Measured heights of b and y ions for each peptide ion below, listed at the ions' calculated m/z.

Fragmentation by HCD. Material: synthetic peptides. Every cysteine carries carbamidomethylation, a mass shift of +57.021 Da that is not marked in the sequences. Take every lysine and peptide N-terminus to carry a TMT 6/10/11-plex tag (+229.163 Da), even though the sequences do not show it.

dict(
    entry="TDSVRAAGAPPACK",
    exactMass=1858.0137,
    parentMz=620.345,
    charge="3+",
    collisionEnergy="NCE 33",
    mz_array=[268.66, 331.22, 352.70, 376.28, 394.73, 401.23, 430.25, 436.75, 446.24, 465.76, 494.27, 529.79, 533.28, 536.31, 578.32, 607.34, 626.85, 632.35, 663.88, 704.40, 707.40, 742.38, 764.91, 801.45, 929.51, 1058.58, 1071.58],
    intensity_array=[1, 5, 12, 11, 22, 100, 3, 2, 31, 4, 9, 39, 4, 10, 20, 10, 5, 4, 2, 26, 47, 5, 8, 35, 2, 10, 3],
    assignment=["y2++", "b1", "y4++", "y1", "b5++", "y5++", "b6++", "y6++", "b2", "b7++", "b8++", "b9++", "b3", "y2", "b10++", "y3", "b11++", "b4", "y11++", "y4", "y12++", "b13++", "y13++", "y5", "y7", "b9", "y9"]
)

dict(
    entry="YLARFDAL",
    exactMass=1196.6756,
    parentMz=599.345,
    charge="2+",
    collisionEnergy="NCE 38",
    mz_array=[132.10, 203.14, 367.23, 393.23, 440.77, 498.28, 506.32, 533.80, 577.35, 621.34, 692.37, 805.46],
    intensity_array=[8, 6, 16, 13, 2, 100, 18, 7, 15, 1, 6, 8],
    assignment=["y1", "y2", "b4++", "b1", "b5++", "b6++", "b2", "b7++", "b3", "y5", "y6", "y7"]
)

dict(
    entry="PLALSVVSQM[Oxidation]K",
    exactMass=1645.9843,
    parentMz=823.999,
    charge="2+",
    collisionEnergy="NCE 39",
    mz_array=[327.22, 376.28, 440.31, 511.34, 624.43, 711.46, 810.53, 909.60, 996.63],
    intensity_array=[8, 53, 76, 100, 47, 73, 25, 23, 15],
    assignment=["b1", "y1", "b2", "b3", "b4", "b5", "b6", "b7", "b8"]
)

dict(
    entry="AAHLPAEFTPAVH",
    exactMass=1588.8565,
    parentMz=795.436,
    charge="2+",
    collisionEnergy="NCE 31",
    mz_array=[156.08, 255.15, 301.21, 326.18, 372.24, 395.74, 423.24, 460.26, 509.30, 524.28, 533.80, 541.29, 584.32, 622.39, 632.85, 668.37, 671.35, 717.90, 719.44, 790.48, 800.39, 919.52, 968.48, 1066.59, 1081.57, 1167.64, 1218.63, 1335.73, 1434.79],
    intensity_array=[100, 32, 7, 3, 12, 8, 55, 25, 47, 5, 21, 5, 27, 89, 12, 25, 2, 6, 1, 6, 1, 14, 11, 13, 2, 14, 1, 10, 13],
    assignment=["y1", "y2", "b1", "y3", "b2", "b6++", "y4", "b7++", "b3", "y5", "b8++", "y10++", "b9++", "b4", "b10++", "b11++", "y6", "b12++", "b5", "b6", "y7", "b7", "y9", "b8", "y10", "b9", "y11", "b11", "b12"]
)

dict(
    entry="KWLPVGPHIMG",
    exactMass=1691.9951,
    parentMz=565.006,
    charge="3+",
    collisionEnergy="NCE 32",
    mz_array=[207.08, 294.22, 320.16, 387.26, 443.80, 492.33, 541.86, 570.37, 618.90, 687.43, 807.42, 886.59, 1139.73],
    intensity_array=[3, 2, 1, 4, 28, 2, 11, 100, 8, 21, 2, 2, 2],
    assignment=["y2", "b1++", "y3", "b2++", "b3++", "b4++", "b5++", "b6++", "b7++", "b8++", "y8", "b3", "b6"]
)

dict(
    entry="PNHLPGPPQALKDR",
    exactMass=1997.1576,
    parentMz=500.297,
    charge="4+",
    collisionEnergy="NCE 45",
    mz_array=[175.12, 289.67, 327.22, 416.27, 423.25, 441.27, 480.30, 520.30, 528.82, 577.35, 578.32, 605.86, 647.40, 654.39, 691.41, 760.49, 831.52, 959.58, 1056.64, 1210.71],
    intensity_array=[25, 14, 2, 3, 2, 100, 4, 2, 22, 14, 45, 14, 2, 6, 2, 2, 5, 4, 19, 3],
    assignment=["y1", "b3++", "b1", "y5++", "b6++", "b2", "y6++", "b8++", "y7++", "y8++", "b3", "y9++", "y3", "y10++", "b4", "y4", "y5", "y6", "y7", "y9"]
)

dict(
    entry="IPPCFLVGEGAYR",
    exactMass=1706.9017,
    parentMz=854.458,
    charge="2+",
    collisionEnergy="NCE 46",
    mz_array=[175.12, 338.18, 343.25, 409.22, 440.31, 466.24, 595.28, 652.30, 697.39, 751.37, 844.46, 864.46, 1011.53, 1171.56, 1268.61, 1365.66],
    intensity_array=[100, 11, 91, 7, 5, 68, 9, 38, 10, 36, 7, 23, 25, 15, 15, 12],
    assignment=["y1", "y2", "b1", "y3", "b2", "y4", "y5", "y6", "b4", "y7", "b5", "y8", "y9", "y10", "y11", "y12"]
)

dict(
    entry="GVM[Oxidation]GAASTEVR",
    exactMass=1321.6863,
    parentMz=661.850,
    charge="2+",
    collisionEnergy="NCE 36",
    mz_array=[175.12, 274.19, 287.19, 386.26, 403.23, 504.28, 590.32, 661.35, 662.35, 732.39, 733.38, 790.41, 1049.51],
    intensity_array=[16, 24, 4, 6, 1, 1, 1, 2, 100, 2, 1, 4, 2],
    assignment=["y1", "y2", "b1", "b2", "y3", "y4", "b4", "b5", "y6", "b6", "y7", "y8", "b9"]
)

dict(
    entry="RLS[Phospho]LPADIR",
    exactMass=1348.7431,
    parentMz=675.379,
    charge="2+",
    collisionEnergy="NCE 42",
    mz_array=[175.12, 288.20, 386.27, 499.36, 571.32, 684.40],
    intensity_array=[21, 100, 9, 2, 2, 1],
    assignment=["y1", "y2", "b1", "b2", "y5", "y6"]
)